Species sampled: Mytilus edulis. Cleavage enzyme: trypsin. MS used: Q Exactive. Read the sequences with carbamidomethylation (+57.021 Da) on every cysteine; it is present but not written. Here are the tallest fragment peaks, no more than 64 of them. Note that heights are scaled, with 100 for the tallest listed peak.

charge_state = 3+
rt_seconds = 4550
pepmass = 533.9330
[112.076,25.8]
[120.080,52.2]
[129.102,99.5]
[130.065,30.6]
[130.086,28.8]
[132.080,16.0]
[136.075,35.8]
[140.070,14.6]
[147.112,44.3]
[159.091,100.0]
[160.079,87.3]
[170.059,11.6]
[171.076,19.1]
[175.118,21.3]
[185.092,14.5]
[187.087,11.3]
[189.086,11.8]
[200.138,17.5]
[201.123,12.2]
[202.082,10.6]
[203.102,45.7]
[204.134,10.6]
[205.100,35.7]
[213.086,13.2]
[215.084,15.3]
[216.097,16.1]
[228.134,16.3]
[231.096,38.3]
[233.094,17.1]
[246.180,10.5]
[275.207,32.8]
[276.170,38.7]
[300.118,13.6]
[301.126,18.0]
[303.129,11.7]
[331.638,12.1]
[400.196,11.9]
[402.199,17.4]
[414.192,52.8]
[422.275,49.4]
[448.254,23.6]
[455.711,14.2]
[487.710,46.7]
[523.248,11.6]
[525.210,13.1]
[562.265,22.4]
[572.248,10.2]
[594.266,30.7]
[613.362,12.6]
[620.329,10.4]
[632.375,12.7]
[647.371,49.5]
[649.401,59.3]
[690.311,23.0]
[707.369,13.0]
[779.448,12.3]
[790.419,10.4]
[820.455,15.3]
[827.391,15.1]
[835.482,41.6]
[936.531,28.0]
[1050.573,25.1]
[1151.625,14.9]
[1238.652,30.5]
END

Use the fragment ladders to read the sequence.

The precursor is at m/z 533.9330, its charge is 3+, and its neutral mass is 1598.777 Da.

y-ion series, C-terminus onward, starting at 19.018 (water plus a proton):
y1 147.112: +128.094 = K
y2 275.207: +128.095 = K
y3 422.275: +147.068 = F
y5 649.401: +227.126 = a gap that fits A + R, or L/I + N, or Q + V (order open)
y6 835.482: +186.081 = W
y7 936.531: +101.049 = T
y8 1050.573: +114.042 = N
y9 1151.625: +101.052 = T
y10 1238.652: +87.027 = S
Remainder from the last y ion to MH+: 361.13 = a gap, not read here

That gives (361.13 Da)STNTW(227.126 Da)FKK; these steps do not settle the rest.

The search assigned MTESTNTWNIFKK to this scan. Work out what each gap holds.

MTE weighs 361.131, for the gap of 361.13.
NI weighs 227.127, for the gap of 227.126.
Whole peptide: calculated 1598.776 Da, measured 1598.777.

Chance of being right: 99%
Interpreted peaks: 120.080 (F immonium), 129.102 (y1-H2O), 130.086 (y1-NH3), 147.112 (y1), 159.091 (W immonium), 205.100 (a2), 215.084 (b2-H2O), 233.094 (b2), 275.207 (y2), 303.129 (internal STN), 422.275 (y3), 632.375 (y5-NH3), 649.401 (y5), 835.482 (y6), 936.531 (y7), 1050.573 (y8), 1151.625 (y9), 1238.652 (y10)